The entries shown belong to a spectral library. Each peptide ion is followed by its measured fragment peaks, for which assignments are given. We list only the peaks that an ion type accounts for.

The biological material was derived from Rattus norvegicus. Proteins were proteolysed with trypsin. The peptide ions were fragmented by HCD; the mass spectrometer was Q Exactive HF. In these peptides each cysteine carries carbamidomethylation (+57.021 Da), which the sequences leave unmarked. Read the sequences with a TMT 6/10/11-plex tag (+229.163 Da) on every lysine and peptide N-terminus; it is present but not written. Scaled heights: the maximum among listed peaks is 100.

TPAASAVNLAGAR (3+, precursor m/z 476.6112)
158.092 9 y1-NH3
175.119 35 y1
230.171 100 tag ion
303.179 29 y3
331.219 25 b1
357.188 8 y4-NH3
374.215 55 y4
487.301 35 y5
499.306 34 b3
570.345 34 b4
584.318 17 y6-NH3
601.344 81 y6
639.366 47 b5-H2O
657.379 41 b5
683.388 10 y7-NH3
700.415 33 y7
710.404 13 b6-H2O
728.416 69 b6
Certainty: high

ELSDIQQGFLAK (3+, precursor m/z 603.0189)
101.072 26 Imm-Q
102.056 5 Imm-E
120.081 38 Imm-F
158.093 5 internal QG-CO
186.088 8 internal QG
229.119 5 internal DI
230.171 17 tag ion
257.126 6 internal QQ
359.215 4 b1
376.276 56 y1
447.313 85 y2
472.299 7 b2
559.330 4 b3
560.398 55 y3
674.357 100 b4
707.468 14 y4
764.490 33 y5
787.441 43 b5
875.519 6 y6-NH3
887.509 4 a6
892.548 8 y6
915.501 24 b6
1100.577 8 b8
Certainty: high

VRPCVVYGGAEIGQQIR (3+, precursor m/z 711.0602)
101.071 16 Imm-Q
136.076 55 Imm-Y
175.119 53 y1
230.171 74 tag ion
329.239 18 b1
421.248 29 b5^2
470.785 67 b6^2
552.317 39 b7^2
580.824 23 b8^2
601.342 80 y5
609.340 37 b9^2
644.855 39 b10^2
695.379 19 y13^2
705.056 18 parent-H2O^3
709.378 100 b11^2
714.426 67 y6
765.912 19 b12^2
824.468 29 b5-NH3
841.484 30 b5
843.475 35 y7
923.521 23 b6-NH3
940.557 17 b6
971.539 35 y9
1028.546 78 y10
1191.613 68 y11
1290.675 18 y12
Certainty: high

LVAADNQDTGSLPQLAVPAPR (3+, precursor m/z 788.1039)
101.071 6 Imm-Q
175.119 7 y1
217.081 4 internal DT
226.119 28 internal PQ
230.078 6 internal DN
230.171 20 tag ion
255.145 7 y2-NH3
272.172 8 y2
339.203 14 internal LPQ
343.254 9 b1
410.240 12 internal PQLA
423.238 4 y4-NH3
440.262 59 y4
442.324 15 b2
474.787 13 y9^2
509.308 4 internal PQLAV
513.361 22 b3
539.332 19 y5
584.398 21 b4
610.369 20 y6
699.427 26 b5
723.453 15 y7
813.470 15 b6
851.510 5 y8
941.531 13 b7
948.564 100 y9
1056.553 14 b8
1061.654 5 y10
1205.707 9 y12
1283.654 11 b11-H2O
1284.642 8 b11-NH3
1301.653 8 b11
1306.748 4 y13
1396.731 7 b12-H2O
1414.747 8 b12
Certainty: high

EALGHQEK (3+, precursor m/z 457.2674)
101.071 8 Imm-Q
102.055 5 Imm-E
110.072 100 Imm-H
230.171 22 tag ion
308.187 6 y3-H2O^2
359.215 4 b1
369.211 7 b5^2
376.276 34 y1
385.720 5 y4^2
430.246 7 b2
433.240 6 b6^2
451.260 5 parent-H2O^3
451.593 19 parent-NH3^3
487.309 5 y2-H2O
505.320 30 y2
543.336 12 b3
600.356 46 b4
615.364 3 y3-H2O
616.352 9 y3-NH3
633.378 24 y3
709.424 6 a5
737.416 8 b5
Certainty: high